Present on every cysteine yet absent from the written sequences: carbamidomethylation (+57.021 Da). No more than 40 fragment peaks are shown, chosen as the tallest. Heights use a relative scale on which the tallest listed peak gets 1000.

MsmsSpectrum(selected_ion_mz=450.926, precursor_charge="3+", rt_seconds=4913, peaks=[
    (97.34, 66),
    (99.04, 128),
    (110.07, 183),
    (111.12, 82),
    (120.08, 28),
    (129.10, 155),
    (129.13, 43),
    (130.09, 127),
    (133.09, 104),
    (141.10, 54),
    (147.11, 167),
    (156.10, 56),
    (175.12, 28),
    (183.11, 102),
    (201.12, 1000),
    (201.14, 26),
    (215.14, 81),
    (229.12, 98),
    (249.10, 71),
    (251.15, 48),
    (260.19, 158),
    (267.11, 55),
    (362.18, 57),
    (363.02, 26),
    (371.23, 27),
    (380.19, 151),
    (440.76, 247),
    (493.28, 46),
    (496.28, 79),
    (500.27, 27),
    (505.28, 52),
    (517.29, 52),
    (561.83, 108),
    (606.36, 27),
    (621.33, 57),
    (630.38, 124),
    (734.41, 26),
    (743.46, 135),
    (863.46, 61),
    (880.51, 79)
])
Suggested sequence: DLLEHLLQEIK
Conf.: very high
PTMs: none | Elemental formula: C61H103N15O19 | Cleavages seen: 8 of 10 | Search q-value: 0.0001 | Precursor neutral mass: 1349.756 Da | Residues the ladder does not order: D1-L2, Q8-E9
Assigned peaks: 201.12: a2, 440.76: y7^2+, 110.07: imm. H, 147.11: y1, 260.19: y2, 129.10: y1-18, 380.19: LEH internal, 743.46: y6, 130.09: y1-17, 630.38: y5, 561.83: y9^2+, 229.12: b2, 880.51: y7, 496.28: y8-18^2+, 249.10: EH-18 internal, 362.18: LEH-18 internal, 267.11: EH internal, 517.29: y4, 505.28: y8^2+, 251.15: HL internal, 500.27: y4-17, 371.23: y3-18

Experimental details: The sample is from Moorella thermoacetica ATCC 39073. Spores lysed by bead beating, proteins given a short SDS-PAGE migration and in-gel trypsin digestion; nanoLC C18 75-min gradient on a Q Exactive Plus, data-dependent HCD, label-free spectral counting. Sample conditions: strain: ATCC 39073; material: spores; treatment: sporulation at 55 °C; medium: meat liver agar; extract: total spore protein extract. Peptides were produced with trypsin as the protease. Instrument and fragmentation method: Exactive Plus, HCD.